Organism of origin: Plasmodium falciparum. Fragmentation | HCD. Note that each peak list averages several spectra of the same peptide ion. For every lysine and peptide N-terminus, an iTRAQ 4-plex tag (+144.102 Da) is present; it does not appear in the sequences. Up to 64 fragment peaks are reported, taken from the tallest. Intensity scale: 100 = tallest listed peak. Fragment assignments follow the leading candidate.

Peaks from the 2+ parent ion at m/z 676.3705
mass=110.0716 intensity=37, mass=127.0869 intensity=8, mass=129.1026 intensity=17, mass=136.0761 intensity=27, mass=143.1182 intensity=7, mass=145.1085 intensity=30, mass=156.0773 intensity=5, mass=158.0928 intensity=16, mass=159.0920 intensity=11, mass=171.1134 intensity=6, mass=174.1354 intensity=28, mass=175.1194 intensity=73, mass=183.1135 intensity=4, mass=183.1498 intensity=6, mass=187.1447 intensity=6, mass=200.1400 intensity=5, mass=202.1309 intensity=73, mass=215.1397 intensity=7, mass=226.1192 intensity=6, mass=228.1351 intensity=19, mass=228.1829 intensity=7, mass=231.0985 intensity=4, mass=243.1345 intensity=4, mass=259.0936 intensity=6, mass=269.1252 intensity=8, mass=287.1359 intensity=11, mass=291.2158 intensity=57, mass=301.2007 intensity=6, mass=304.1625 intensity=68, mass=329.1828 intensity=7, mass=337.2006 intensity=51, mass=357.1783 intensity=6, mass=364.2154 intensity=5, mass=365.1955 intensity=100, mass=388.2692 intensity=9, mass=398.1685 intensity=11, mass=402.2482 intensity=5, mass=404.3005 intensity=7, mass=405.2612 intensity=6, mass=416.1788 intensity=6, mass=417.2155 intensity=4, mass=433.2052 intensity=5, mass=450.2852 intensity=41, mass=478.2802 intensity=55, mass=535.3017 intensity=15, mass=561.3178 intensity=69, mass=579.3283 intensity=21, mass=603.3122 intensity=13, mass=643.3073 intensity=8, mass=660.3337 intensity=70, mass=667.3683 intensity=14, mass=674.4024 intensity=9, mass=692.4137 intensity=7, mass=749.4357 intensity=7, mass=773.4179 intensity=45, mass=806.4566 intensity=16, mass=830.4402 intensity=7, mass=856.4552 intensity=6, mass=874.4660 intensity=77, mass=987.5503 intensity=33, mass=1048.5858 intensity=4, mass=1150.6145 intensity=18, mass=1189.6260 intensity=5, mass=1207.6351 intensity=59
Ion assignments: 175.1194 y1; 304.1625 y2; 433.2052 y3; 603.3122 y5; 660.3337 y6; 773.4179 y7; 874.4660 y8; 987.5503 y9; 1150.6145 y10; 202.1309 b1; 365.1955 b2; 478.2802 b3; 579.3283 b4; 692.4137 b5; 749.4357 b6; 806.4566 b7; 1048.5858 b9; 158.0928 y1-NH3; 287.1359 y2-NH3; 416.1788 y3-NH3; 643.3073 y6-NH3; 856.4552 y8-H2O; 561.3178 b4-H2O; 674.4024 b5-H2O; 174.1354 a1; 337.2006 a2; 450.2852 a3; 667.3683 parent-H2O^2; 143.1182 internal IG-CO; 171.1134 internal IG; 187.1447 internal LT-CO; 215.1397 internal LT; 228.1351 internal IGG; 231.0985 internal EE-CO; 243.1345 internal IE; 259.0936 internal EE; 329.1828 internal TIGG; 357.1783 internal GGIE; 136.0761 Imm-Y; 145.1085 whole tag
Plausible peptides:
- GYLTIGGIEER (99%)
Formula: C57[13C]3H98N15[15N]O19
Share of listed intensity explained: 78%
Bonds covered: 10 of 10
Organism: Plasmodium falciparum
Residues whose order the peaks leave open: none